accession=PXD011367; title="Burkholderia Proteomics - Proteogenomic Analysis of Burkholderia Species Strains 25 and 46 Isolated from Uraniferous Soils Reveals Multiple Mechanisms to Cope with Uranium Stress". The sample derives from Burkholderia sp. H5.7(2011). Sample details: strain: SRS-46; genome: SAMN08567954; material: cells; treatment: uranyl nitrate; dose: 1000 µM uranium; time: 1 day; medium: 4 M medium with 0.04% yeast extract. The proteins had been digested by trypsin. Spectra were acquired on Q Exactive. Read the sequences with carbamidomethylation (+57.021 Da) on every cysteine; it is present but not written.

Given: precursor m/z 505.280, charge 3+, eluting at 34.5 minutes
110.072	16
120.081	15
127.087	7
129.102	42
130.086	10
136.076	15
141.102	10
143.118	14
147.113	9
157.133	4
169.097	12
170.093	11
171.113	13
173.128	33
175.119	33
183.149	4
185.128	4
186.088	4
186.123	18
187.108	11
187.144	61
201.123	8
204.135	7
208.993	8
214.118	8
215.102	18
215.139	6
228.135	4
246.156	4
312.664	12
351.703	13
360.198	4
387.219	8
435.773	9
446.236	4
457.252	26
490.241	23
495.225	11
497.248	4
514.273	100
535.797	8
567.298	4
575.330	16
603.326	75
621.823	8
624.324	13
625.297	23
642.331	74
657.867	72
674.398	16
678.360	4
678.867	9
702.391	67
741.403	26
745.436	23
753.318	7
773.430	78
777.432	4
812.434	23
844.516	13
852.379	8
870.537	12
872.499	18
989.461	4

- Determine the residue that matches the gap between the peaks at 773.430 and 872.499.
  The residue matching the gap of 99.069 is valine (V), residue mass 99.068.

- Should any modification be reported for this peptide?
  No, there is none to report.

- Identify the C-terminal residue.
  Arginine (R)

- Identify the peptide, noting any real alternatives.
  RDFAIVAVQGPNAR
Confidence: 99%

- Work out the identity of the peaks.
  175.119 = y1, 246.156 = y2, 360.198 = y3, 457.252 = y4, 514.273 = y5, 642.331 = y6, 741.403 = y7, 812.434 = y8, 490.241 = b4, 603.326 = b5, 702.391 = b6, 351.703 = b6(2+), 773.430 = b7, 387.219 = b7(2+), 872.499 = b8, 497.248 = y5-NH3, 575.330 = a5, 674.398 = a6, 745.436 = a7, 143.118 = internal VA-CO, 157.133 = internal AI-CO, 171.113 = internal VA, 185.128 = internal AI, 186.088 = internal QG, 228.135 = internal VQ, 120.081 = immonium F

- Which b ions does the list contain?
  b4, b5, b6, b7 and b8.